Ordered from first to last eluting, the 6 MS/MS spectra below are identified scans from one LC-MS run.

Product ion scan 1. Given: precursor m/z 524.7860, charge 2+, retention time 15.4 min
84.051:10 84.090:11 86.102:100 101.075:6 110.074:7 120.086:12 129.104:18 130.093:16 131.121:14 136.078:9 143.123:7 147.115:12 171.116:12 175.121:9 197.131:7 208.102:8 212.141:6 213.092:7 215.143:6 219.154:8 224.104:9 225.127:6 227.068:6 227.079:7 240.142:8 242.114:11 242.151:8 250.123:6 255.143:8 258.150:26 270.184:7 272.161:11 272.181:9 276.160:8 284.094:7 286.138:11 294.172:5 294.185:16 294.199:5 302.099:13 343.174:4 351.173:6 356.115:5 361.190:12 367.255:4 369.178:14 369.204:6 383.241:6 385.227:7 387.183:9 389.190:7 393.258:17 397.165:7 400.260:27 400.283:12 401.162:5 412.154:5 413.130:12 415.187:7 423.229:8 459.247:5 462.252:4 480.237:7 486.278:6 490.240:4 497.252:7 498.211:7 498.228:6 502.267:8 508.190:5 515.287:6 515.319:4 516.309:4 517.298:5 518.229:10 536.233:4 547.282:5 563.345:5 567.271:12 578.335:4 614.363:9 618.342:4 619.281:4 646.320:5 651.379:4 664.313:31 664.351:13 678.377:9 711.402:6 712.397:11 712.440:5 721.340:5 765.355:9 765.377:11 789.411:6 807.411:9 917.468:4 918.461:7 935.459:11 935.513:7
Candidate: LGITPSGFEK
Confidence in the match: 99%
PTMs: none | Monoisotopic mass: 1047.5601 Da | Mass error: -2.5 ppm | Backbone bonds with an ion: 9 of 9
Ion assignments:
- 129.104: y1-H2O+
- 143.123: a2+
- 147.115: y1+
- 171.116: b2+
- 258.150: y2-H2O+
- 276.160: y2+
- 423.229: y3+
- 459.247: y9-H2O++
- 462.252: y4-H2O+
- 480.237: y4+
- 567.271: y5+
- 646.320: y6-H2O+
- 664.313: y6+
- 765.377: y7+
- 917.468: y9-H2O+
- 918.461: y9-NH3+
- 935.459: y9+

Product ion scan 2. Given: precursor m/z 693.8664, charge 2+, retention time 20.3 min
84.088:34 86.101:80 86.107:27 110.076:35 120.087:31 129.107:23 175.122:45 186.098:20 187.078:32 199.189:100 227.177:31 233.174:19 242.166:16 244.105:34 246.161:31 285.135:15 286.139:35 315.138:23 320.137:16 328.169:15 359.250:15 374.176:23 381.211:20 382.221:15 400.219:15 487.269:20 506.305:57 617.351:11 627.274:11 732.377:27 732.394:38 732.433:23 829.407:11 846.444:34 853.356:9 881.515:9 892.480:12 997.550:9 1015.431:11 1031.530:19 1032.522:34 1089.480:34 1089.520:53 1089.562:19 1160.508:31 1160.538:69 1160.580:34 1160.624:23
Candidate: LIAGGENPEFIAR
Confidence in the match: 99%
PTMs: none | Monoisotopic mass: 1385.7303 Da | Mass error: -8.7 ppm | Backbone bonds with an ion: 9 of 12
Ion assignments:
- 175.122: y1+
- 199.189: a2+
- 227.177: b2+
- 246.161: y2+
- 315.138: internal AGGE
- 359.250: y3+
- 374.176: internal PEF
- 506.305: y4+
- 617.351: y5-H2O+
- 732.394: y6+
- 829.407: y7-NH3+
- 846.444: y7+
- 1032.522: y9+
- 1089.520: y10+
- 1160.580: y11+

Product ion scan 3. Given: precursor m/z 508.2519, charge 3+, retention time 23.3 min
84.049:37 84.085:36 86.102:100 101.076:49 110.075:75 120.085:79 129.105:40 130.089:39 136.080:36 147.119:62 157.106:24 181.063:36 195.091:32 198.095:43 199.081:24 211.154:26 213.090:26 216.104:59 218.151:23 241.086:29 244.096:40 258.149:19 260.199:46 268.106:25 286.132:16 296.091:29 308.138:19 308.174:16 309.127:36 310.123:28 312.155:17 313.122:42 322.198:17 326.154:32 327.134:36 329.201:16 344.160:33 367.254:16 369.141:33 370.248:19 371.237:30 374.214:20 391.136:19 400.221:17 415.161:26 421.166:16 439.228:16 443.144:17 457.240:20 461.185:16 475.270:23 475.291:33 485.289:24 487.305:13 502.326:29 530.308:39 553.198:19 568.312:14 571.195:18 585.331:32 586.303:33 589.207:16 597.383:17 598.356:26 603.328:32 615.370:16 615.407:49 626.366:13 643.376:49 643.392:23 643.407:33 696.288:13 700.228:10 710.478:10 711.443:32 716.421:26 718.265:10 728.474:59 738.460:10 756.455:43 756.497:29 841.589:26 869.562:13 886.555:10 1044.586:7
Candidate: EEQDSFALQSQLK
Confidence in the match: 90%
PTMs: none | Monoisotopic mass: 1521.7311 Da | Mass error: +1.8 ppm | Backbone bonds with an ion: 5 of 12 | Protein's organism: Helicobacter pylori
Ion assignments:
- 129.105: y1-H2O+
- 130.089: y1-NH3+
- 241.086: b2-H2O+
- 260.199: y2+
- 369.141: b3-H2O+
- 370.248: y3-H2O+
- 371.237: y3-NH3+
- 475.291: y4+
- 571.195: b5-H2O+
- 585.331: y5-H2O+
- 586.303: y5-NH3+
- 589.207: b5+
- 603.328: y5+
- 716.421: y6+
- 718.265: b6-H2O+

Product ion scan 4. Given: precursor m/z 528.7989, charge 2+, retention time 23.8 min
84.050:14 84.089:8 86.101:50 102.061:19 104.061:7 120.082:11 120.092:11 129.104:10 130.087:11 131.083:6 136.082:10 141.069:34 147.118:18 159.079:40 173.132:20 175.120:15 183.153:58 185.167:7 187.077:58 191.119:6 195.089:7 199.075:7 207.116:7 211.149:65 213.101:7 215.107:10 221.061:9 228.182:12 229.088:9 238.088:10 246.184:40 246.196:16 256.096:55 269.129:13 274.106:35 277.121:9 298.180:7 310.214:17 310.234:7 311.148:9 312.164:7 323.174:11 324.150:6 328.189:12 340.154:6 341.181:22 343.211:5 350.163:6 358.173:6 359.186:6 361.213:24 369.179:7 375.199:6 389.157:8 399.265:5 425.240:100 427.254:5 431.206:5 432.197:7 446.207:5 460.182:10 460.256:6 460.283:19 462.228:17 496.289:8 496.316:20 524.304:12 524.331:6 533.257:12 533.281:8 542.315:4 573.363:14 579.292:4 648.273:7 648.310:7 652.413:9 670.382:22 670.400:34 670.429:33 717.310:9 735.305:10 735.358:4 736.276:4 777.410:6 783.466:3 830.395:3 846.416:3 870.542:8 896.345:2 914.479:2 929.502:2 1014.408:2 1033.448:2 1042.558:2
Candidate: GESIPLVDVK
Confidence in the match: 99%
PTMs: none | Monoisotopic mass: 1055.5863 Da | Mass error: -2.9 ppm | Backbone bonds with an ion: 8 of 9 | Protein's organism: Helicobacter pylori
Ion assignments:
- 129.104: y1-H2O+
- 130.087: y1-NH3+
- 147.118: y1+
- 159.079: a2+
- 187.077: b2+
- 246.184: y2+
- 256.096: b3-H2O+
- 274.106: b3+
- 298.180: internal SIP
- 310.214: internal PLV
- 328.189: internal LVD
- 361.213: y3+
- 369.179: b4-H2O+
- 425.240: internal PLVD
- 427.254: y8-NH3++
- 460.283: y4+
- 573.363: y5+
- 652.413: y6-H2O+
- 670.429: y6+
- 870.542: y8+
Probably mixed in: MEQAFELSDASAER, 3+, precursor 528.57. Ions: y1+ 175.120, y3+ 375.199, b3+ 389.157, y5+ 533.281, y6+ 648.310

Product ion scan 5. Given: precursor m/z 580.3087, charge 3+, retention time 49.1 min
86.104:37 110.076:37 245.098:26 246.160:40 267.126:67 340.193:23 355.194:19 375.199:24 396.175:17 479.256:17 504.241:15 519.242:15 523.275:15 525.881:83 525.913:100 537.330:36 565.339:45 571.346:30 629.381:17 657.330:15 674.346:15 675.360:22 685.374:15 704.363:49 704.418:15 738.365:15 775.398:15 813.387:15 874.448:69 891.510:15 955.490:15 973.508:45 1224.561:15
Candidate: M[+15.9949]PLVTAHVGISLEEAR
Confidence in the match: 90%
PTMs: oxidation on M1 | Monoisotopic mass: 1737.9084 Da | Mass error: -2.3 ppm | Backbone bonds with an ion: 7 of 15 | Protein's organism: Helicobacter pylori
Ion assignments:
- 245.098: b2+
- 246.160: y2+
- 375.199: y3+
- 504.241: y4+
- 565.339: b6-CH4SO+
- 704.363: y6+
- 738.365: b14-H2O++
- 874.448: y8+
- 955.490: y9-H2O+
- 973.508: y9+

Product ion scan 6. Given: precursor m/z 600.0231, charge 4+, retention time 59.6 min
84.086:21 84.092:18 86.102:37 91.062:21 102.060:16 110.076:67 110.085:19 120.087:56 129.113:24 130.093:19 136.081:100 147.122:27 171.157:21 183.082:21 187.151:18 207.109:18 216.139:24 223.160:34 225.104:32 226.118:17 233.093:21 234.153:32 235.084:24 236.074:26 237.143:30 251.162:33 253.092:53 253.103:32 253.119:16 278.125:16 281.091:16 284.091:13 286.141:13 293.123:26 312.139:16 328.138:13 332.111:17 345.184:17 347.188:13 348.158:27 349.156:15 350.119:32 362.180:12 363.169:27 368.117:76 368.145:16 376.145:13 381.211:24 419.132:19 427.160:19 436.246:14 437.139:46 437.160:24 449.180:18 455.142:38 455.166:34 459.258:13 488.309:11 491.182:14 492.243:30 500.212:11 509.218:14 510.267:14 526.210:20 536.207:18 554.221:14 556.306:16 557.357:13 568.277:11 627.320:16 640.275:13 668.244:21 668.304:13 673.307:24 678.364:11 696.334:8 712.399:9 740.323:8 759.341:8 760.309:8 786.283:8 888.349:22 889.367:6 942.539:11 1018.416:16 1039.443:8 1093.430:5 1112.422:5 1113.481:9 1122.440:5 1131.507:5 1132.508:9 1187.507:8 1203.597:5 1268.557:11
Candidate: DHDSVNYAQVHLESEYEFSK
Confidence in the match: 99%
PTMs: none | Monoisotopic mass: 2396.0557 Da | Mass error: +3.2 ppm | Backbone bonds with an ion: 13 of 19 | Protein's organism: Helicobacter pylori
Ion assignments:
- 216.139: y2-H2O+
- 225.104: a2+
- 234.153: y2+
- 235.084: b2-H2O+
- 253.092: b2+
- 350.119: b3-H2O+
- 368.117: b3+
- 381.211: y3+
- 437.139: b4-H2O+
- 455.142: b4+
- 492.243: y4-H2O+
- 510.267: y4+
- 536.207: b5-H2O+
- 554.221: b5+
- 668.244: b6+
- 673.307: y5+
- 889.367: y7+
- 1018.416: y8+
- 1112.422: b10-NH3+
- 1113.481: y9-H2O+
- 1131.507: y9+
- 1132.508: y19-H2O++
- 1268.557: y10+

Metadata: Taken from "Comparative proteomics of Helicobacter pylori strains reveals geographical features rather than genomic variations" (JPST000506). The sample: organism: Helicobacter pylori. Digestion enzyme: trypsin.